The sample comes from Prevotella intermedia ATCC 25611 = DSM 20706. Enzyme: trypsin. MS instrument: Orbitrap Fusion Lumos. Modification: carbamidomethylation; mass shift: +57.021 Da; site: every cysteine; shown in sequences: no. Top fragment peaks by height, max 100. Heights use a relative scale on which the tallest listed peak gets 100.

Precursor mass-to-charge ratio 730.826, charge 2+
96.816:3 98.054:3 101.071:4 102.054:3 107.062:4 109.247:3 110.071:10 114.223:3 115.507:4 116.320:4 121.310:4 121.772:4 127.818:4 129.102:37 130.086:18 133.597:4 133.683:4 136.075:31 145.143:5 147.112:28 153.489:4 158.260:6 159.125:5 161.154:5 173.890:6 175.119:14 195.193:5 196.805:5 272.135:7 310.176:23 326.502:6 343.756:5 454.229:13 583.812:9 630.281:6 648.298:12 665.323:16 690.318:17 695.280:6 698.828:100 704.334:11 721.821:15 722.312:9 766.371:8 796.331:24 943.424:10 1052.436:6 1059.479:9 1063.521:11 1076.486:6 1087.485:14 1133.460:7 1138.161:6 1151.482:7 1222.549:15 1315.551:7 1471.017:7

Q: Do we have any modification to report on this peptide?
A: Yes. The peptide carries the following: oxidation on M3.

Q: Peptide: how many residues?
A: The peptide is 12 residues long.

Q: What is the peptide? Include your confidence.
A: RDM(+15.99)EFTPNGSYK
Posterior probability: 99%
Not ruled out: none

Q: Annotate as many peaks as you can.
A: 147.112: y1 +K, 310.176: y2 +Y, 454.229: y4 +GS, 665.323: y6 +PN, 766.371: y7 +T, 272.135: b2 +RD, 695.280: b5 +M(+15.99)EF, 796.331: b6 +T, 1151.482: b10, 129.102: y1-18, 130.086: y1-17, 648.298: y6-17, 943.424: b8-64, 1087.485: b10-64, 1133.460: b10-18, 698.828: precursor-64^2, 721.821: precursor-18^2, 722.312: precursor-17^2, 102.054: Imm-E, 136.075: Imm-Y

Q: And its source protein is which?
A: Endonuclease (CUB97_01380, A0A2M8MB65), residues 47 to 58 (shared; other genes: 9).